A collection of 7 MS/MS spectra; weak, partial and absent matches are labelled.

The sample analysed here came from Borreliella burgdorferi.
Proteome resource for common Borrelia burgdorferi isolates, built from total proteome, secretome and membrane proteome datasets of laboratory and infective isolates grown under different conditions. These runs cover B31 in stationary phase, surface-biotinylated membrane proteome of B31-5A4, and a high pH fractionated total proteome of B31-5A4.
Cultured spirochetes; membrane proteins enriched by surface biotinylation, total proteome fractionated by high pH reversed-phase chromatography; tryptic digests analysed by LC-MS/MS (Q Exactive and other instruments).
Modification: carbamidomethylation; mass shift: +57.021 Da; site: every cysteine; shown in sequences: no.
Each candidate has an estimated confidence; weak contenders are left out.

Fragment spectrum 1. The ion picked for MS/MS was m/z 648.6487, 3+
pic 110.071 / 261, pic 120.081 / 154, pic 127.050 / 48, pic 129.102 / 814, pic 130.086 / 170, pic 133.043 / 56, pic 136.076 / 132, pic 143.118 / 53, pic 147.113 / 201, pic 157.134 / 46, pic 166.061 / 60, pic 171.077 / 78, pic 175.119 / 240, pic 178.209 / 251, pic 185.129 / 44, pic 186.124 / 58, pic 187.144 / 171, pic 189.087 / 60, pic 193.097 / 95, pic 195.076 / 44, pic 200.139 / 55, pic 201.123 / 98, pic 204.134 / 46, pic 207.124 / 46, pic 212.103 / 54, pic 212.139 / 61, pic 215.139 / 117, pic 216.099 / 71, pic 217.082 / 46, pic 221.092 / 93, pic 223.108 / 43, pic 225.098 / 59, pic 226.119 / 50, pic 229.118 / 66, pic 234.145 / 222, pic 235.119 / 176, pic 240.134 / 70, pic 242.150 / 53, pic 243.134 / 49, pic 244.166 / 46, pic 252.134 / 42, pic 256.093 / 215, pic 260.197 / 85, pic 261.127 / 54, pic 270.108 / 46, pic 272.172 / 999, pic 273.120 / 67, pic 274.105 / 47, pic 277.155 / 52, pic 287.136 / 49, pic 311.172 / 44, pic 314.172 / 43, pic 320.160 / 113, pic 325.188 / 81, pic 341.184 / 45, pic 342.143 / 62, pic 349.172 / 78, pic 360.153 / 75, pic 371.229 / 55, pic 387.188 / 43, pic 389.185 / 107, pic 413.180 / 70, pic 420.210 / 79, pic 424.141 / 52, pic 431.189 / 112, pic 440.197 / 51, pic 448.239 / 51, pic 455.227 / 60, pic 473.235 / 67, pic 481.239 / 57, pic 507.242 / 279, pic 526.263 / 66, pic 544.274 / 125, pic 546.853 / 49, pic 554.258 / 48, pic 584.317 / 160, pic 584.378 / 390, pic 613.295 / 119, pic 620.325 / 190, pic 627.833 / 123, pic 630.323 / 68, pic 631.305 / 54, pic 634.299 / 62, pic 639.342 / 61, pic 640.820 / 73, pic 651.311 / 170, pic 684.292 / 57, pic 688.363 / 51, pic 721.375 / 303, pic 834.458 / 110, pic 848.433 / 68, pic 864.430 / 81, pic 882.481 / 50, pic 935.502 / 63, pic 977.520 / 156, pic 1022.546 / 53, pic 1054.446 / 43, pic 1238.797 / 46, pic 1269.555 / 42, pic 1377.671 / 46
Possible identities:
- TGKW(ox)EDSTSTLTISADSK via the M+1 peak 99%
Modified residues: oxidation on W4; Calculated mass: 1941.9167 Da; Backbone bonds with an ion: 10 of 17
Fragment annotation:
129.102  y1-H2O
130.086  y1-NH3
147.113  y1
234.145  y2
349.172  y3
420.210  y4
507.242  y5
620.325  y6
721.375  y7
834.458  y8
935.502  y9
1022.546  y10

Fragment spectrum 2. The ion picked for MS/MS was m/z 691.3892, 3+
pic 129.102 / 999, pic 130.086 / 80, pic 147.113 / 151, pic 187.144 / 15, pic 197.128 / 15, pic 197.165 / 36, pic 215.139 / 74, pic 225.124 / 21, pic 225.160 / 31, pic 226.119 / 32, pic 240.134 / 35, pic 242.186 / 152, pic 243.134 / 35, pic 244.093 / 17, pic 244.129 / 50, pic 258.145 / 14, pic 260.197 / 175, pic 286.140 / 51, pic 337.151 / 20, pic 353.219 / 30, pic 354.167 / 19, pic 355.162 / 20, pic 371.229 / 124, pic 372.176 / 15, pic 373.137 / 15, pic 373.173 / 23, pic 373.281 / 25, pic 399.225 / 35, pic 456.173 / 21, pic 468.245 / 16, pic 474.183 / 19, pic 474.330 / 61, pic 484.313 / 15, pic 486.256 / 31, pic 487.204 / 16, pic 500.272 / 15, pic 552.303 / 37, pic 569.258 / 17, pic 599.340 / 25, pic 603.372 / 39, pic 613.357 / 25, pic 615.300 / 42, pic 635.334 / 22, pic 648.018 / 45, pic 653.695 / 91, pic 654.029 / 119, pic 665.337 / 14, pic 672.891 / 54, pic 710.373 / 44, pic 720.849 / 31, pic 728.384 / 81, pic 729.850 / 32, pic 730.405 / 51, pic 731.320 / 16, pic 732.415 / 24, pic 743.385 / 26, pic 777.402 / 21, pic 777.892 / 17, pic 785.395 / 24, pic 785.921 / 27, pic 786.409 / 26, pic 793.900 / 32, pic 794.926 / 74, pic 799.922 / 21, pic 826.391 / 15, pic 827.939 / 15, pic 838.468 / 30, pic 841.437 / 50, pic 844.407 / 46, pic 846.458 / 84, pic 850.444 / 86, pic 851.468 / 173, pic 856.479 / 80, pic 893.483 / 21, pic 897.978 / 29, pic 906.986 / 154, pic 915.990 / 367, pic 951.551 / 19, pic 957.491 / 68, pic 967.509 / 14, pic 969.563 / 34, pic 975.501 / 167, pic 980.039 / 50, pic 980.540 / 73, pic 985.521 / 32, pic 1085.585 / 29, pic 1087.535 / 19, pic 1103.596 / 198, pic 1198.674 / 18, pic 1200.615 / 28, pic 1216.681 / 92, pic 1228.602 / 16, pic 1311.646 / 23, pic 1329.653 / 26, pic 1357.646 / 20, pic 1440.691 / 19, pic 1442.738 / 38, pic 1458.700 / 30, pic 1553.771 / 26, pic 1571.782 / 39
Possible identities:
- KIEEIIMDLEN(deam)KEILIK 98%
Modified residues: deamidation on N11; Calculated mass: 2071.1486 Da; Backbone bonds with an ion: 10 of 16
Fragment annotation:
129.102  y1-H2O
130.086  y1-NH3
147.113  y1
187.144  y3^2
225.160  b2-NH3
242.186  b2
260.197  y2
353.219  b3-H2O
354.167  internal-IEE-H2O
355.162  internal-EN(deam)K-H2O
371.229  b3
372.176  internal-IEE
373.173  internal-EN(deam)K
373.281  y3
484.313  internal-KEIL
486.256  internal-LEN(deam)K
500.272  b4
599.340  y10-H2O^2
613.357  b5
665.337  b11^2
730.405  y12^2
785.395  b13-NH3^2
793.900  b13^2
841.437  b14-H2O^2
850.444  b14^2
851.468  y14^2
897.978  b15-H2O^2
906.986  b15^2
915.990  y15^2
969.563  y8-H2O
1085.585  b9
1311.646  b11-H2O
1329.653  b11

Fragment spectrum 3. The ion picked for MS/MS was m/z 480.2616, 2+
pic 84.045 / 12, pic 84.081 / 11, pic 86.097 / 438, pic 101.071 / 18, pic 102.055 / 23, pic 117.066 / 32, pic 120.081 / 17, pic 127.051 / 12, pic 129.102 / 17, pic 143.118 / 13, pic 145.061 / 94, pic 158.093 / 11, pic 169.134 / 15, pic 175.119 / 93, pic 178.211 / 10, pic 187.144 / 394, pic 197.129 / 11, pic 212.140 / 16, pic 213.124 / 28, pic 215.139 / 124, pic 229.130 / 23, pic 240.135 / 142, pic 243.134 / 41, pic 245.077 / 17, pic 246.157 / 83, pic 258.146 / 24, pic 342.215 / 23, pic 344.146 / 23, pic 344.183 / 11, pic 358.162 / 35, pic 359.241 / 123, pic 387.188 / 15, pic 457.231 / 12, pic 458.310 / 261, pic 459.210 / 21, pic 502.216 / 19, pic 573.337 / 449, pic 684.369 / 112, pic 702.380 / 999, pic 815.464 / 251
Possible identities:
- (ac)-TIEDVLAR via the M+1 peak 90%
Modified residues: acetylation on the N-terminus; Calculated mass: 957.5131 Da; Backbone bonds with an ion: 7 of 7
Fragment annotation:
84.045  Imm-E-H2O
86.097  Imm-L/I
102.055  Imm-E
158.093  y1-NH3
175.119  y1
215.139  internal-IE-CO
229.130  y2-NH3
243.134  internal-IE
245.077  internal-ED
246.157  y2
342.215  y3-NH3
344.146  internal-EDV
358.162  internal-IED
359.241  y3
457.231  internal-IEDV
458.310  y4
573.337  y5
684.369  y6-H2O
702.380  y6
815.464  y7

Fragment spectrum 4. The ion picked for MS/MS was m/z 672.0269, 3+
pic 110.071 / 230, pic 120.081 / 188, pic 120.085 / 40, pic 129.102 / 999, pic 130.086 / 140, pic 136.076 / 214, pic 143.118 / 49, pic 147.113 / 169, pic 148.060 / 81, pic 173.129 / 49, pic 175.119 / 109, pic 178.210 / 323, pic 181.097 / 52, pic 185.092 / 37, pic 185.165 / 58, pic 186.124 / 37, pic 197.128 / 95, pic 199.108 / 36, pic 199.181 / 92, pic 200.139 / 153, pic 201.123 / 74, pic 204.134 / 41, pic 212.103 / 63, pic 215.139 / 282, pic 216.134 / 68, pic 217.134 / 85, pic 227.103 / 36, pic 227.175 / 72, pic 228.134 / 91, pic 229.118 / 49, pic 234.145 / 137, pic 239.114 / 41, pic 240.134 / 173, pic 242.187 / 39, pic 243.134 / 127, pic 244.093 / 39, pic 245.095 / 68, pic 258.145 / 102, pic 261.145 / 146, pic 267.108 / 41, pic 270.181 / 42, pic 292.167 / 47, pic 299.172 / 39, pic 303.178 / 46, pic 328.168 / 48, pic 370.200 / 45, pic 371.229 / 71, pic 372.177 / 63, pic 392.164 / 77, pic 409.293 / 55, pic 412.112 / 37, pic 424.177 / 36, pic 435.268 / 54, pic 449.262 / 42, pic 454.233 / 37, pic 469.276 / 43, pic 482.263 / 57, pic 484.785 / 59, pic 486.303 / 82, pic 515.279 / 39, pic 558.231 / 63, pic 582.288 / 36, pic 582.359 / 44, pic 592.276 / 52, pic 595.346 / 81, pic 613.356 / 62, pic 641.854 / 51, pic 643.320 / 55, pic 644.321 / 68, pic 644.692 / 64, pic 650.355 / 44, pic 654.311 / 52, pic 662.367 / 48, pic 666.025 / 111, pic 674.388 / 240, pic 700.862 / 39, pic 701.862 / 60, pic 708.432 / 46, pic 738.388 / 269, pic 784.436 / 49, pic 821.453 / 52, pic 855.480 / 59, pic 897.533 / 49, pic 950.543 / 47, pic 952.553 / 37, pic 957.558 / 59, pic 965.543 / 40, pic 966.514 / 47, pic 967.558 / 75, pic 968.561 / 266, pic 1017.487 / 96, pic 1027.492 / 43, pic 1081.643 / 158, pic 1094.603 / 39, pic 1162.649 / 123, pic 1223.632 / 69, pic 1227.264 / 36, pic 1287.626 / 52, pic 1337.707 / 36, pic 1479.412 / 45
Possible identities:
- ELEKIIEEYKPM(ox)FLSK via the M+1 peak 99%
Modified residues: oxidation on M12; Calculated mass: 2012.0540 Da; Backbone bonds with an ion: 9 of 15
Fragment annotation:
120.081  Imm-F
129.102  y1-H2O
130.086  y1-NH3
136.076  Imm-Y
147.113  y1
215.139  a2
216.134  y2-H2O
234.145  y2
243.134  b2
371.229  internal-LEK
372.177  b3
392.164  internal-PM(ox)F
482.263  b4-H2O
515.279  y8^2
592.276  internal-PM(ox)FLS
595.346  b5-H2O
613.356  b5
644.321  y10^2
650.355  p-CH4SO^3
666.025  p-NH3^3
674.388  y6-CH4SO
700.862  y11^2
708.432  b6-H2O
738.388  y6
821.453  y13^2
855.480  b7
965.543  y8-CH4SO
966.514  b8-H2O
1094.603  y9-CH4SO
1223.632  y10-CH4SO
1287.626  y10

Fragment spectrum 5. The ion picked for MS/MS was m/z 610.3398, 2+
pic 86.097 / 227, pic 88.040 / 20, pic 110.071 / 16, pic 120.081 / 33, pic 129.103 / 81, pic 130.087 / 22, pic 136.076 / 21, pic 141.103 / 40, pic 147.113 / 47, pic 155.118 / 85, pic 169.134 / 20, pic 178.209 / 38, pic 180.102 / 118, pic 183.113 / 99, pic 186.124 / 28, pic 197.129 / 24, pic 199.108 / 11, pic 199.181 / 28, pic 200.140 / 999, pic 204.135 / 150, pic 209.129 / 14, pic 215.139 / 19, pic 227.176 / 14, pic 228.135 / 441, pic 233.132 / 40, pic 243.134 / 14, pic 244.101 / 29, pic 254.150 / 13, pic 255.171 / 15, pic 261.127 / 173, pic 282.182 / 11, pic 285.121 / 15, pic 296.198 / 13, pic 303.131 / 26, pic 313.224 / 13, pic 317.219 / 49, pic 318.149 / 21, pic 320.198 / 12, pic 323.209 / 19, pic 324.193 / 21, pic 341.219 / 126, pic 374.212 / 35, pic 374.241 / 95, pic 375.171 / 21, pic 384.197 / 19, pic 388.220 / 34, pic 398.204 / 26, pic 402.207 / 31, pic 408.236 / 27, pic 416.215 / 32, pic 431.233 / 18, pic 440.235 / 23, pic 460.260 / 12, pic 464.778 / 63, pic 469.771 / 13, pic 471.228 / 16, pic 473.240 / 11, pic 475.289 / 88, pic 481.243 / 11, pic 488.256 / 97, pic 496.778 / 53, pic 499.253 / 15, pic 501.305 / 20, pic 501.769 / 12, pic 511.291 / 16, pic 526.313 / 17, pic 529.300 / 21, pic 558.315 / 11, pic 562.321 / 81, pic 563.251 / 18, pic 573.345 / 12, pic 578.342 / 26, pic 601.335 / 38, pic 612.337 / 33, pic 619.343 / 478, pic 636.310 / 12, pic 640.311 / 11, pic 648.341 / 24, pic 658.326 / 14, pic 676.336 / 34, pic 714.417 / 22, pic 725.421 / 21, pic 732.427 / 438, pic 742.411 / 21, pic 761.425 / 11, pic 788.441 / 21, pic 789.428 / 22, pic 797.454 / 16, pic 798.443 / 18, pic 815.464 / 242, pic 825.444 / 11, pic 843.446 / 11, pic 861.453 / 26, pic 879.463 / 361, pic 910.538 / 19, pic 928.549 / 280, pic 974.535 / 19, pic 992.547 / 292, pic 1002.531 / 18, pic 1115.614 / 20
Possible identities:
- NIIM(ox)IGSTGIGK 99%
Modified residues: oxidation on M4; Calculated mass: 1218.6642 Da; Backbone bonds with an ion: 10 of 11
Fragment annotation:
86.097  Imm-L/I
129.103  y1-H2O
130.087  y1-NH3
147.113  y1
186.124  y2-H2O
199.181  internal-II-CO
200.140  a2
204.135  y2
227.176  internal-II
228.135  b2
233.132  internal-IM(ox)-CO
261.127  internal-IM(ox)
303.131  internal-GSTG
313.224  a3
317.219  y3
318.149  internal-M(ox)IG
323.209  b3-H2O
324.193  b3-NH3
341.219  b3
374.212  internal-IIM(ox)
374.241  y4
408.236  y9-CH4SO^2
431.233  y9-H2O^2
440.235  y9^2
460.260  a4
464.778  y10-CH4SO^2
471.228  b4-NH3
475.289  y5
488.256  b4
496.778  y10^2
562.321  y6
573.345  a5
578.342  p-CH4SO^2
601.335  b5
619.343  y7
714.417  y8-H2O
732.427  y8
815.464  y9-CH4SO
861.453  y9-H2O
879.463  y9
928.549  y10-CH4SO
974.535  y10-H2O
992.547  y10

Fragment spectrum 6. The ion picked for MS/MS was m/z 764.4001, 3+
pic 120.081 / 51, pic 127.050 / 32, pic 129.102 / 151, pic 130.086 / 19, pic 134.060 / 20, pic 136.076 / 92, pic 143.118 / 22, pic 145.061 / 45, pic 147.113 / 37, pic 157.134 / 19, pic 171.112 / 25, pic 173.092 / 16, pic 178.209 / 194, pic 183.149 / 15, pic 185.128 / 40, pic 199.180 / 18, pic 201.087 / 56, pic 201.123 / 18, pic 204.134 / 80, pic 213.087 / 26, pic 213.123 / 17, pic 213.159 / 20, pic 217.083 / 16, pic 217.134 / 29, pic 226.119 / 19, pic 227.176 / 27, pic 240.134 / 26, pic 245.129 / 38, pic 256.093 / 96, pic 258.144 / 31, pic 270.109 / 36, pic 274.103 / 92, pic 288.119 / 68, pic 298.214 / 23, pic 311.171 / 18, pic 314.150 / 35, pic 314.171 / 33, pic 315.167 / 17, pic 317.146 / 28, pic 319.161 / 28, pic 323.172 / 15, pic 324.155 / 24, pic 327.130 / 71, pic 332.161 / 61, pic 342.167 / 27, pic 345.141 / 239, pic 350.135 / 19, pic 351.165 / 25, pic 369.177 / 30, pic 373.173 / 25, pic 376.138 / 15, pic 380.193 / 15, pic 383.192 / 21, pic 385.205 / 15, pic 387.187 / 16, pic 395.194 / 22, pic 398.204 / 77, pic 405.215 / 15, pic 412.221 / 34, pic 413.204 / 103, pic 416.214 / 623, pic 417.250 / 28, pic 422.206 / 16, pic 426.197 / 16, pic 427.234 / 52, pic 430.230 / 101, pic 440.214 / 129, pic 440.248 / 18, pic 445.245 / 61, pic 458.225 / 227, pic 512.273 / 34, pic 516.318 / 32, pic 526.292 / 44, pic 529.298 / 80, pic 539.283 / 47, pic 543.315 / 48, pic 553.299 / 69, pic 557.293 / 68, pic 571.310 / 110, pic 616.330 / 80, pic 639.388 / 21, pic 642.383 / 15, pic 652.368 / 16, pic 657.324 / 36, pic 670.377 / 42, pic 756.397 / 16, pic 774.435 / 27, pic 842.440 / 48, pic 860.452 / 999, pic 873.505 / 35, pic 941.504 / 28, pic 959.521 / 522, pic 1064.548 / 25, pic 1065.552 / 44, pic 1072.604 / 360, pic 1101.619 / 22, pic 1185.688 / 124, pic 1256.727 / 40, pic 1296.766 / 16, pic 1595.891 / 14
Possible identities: unassigned

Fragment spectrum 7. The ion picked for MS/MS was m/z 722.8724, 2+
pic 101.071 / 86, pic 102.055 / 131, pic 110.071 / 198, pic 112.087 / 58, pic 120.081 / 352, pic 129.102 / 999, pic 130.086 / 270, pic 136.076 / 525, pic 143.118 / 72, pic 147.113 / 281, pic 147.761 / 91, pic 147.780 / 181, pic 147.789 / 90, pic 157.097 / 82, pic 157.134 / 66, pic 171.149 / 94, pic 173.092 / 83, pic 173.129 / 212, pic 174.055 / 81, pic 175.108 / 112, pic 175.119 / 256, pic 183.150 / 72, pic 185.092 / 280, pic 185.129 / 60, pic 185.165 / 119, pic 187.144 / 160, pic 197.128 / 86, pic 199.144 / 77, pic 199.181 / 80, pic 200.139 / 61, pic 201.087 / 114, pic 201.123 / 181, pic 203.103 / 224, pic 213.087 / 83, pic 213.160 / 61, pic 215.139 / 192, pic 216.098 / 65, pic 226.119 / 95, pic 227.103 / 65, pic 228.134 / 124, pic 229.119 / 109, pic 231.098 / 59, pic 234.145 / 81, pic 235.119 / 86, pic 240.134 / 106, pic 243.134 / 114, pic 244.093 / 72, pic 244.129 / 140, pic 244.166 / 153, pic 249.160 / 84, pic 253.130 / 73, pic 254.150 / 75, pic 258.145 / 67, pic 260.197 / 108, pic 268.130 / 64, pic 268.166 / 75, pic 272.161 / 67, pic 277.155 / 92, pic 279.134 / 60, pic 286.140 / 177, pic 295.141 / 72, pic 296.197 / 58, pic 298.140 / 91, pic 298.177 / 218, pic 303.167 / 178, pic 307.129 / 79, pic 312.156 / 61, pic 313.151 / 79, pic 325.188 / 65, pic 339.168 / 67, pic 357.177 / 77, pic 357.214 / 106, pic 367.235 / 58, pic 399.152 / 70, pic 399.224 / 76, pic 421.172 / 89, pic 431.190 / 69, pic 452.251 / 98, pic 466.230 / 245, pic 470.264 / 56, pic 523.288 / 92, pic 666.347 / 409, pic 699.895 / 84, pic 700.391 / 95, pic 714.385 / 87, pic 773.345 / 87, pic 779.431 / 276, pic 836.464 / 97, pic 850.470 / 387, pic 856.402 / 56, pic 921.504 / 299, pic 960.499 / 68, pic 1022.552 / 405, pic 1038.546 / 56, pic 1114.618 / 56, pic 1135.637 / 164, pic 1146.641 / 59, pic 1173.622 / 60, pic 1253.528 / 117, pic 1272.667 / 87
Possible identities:
- KT(ph)IKN(deam)YLN(deam)QIK 55%
- KT(ph)IKN(deam)YLNQ(deam)IK 35%
Positional isomers that this scan does not fully resolve.
Fragment annotation (best match):
101.071  Imm-Q
129.102  y1-H2O
130.086  y1-NH3
136.076  Imm-Y
147.113  y1
260.197  y2
779.431  y6
1022.552  y8
1135.637  y9